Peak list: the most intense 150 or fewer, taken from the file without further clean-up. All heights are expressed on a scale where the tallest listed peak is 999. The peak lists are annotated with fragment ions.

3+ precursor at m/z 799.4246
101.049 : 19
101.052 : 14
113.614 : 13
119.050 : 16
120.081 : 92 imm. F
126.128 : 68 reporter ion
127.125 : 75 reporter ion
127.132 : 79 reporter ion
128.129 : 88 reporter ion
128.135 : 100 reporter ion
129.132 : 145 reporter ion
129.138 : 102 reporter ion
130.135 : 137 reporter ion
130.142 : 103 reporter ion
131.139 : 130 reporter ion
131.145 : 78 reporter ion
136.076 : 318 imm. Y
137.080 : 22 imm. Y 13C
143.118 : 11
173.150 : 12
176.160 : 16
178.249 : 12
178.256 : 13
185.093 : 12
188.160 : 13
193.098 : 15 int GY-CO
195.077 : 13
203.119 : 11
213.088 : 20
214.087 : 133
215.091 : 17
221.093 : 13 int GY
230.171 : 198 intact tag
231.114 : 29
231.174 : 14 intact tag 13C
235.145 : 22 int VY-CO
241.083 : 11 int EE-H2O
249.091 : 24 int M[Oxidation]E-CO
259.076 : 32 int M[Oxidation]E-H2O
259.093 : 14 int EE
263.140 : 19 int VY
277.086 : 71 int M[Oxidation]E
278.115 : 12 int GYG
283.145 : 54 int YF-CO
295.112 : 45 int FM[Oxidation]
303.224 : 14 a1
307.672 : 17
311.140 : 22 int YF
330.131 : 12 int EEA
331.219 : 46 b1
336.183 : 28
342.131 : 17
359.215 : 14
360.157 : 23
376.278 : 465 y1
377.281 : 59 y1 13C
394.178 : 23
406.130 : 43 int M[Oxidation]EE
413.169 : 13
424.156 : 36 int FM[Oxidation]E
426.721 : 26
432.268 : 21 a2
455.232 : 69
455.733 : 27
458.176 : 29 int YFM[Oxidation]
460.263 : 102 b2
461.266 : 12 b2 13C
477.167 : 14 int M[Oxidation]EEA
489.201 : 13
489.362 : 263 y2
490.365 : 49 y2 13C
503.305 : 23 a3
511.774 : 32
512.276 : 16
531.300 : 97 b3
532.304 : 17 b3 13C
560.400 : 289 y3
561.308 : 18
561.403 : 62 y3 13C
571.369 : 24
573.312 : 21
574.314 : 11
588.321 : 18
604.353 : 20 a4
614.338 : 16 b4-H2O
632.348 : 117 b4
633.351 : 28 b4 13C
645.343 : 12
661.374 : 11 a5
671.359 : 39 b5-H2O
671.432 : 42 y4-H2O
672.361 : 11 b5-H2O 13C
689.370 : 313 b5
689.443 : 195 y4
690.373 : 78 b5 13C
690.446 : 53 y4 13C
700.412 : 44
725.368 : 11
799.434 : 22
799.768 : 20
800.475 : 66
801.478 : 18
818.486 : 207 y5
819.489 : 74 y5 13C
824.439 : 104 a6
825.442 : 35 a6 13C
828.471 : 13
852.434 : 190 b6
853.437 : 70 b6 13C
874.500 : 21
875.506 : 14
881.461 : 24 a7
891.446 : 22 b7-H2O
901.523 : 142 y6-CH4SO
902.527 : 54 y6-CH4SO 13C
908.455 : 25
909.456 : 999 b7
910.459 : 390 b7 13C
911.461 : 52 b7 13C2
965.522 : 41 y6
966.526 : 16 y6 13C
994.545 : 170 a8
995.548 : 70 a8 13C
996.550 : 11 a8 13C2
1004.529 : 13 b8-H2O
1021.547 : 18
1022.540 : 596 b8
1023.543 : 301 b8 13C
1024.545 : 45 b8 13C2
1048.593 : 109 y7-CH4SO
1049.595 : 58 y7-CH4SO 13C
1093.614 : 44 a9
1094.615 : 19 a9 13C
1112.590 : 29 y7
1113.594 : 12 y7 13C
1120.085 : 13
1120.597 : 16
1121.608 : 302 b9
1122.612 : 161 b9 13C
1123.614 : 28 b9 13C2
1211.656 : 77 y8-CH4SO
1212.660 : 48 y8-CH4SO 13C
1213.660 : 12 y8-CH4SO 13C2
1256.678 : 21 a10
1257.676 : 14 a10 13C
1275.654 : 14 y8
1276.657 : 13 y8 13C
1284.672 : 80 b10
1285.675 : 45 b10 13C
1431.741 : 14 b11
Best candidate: [TMT6plex]-TEATGYGLVYFM[Oxidation]EEALK[TMT6plex]
Est. probability: 99%
Chemical formula: C104[13C]8H172N20[15N]2O33S
Intensity explained: 90%
Bonds covered: 16 of 16
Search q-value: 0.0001
Taxon: Desulfitobacterium hafniense
Residues whose order the peaks leave open: none

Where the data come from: This sample is of Desulfitobacterium hafniense DCB-2 origin. Experimental condition: strain: DCB-2; material: cells; extract: OFF-Gel peptide fraction; fraction: 01. The proteins had been digested by trypsin. Instrument: Orbitrap Fusion Lumos (fragmentation by HCD).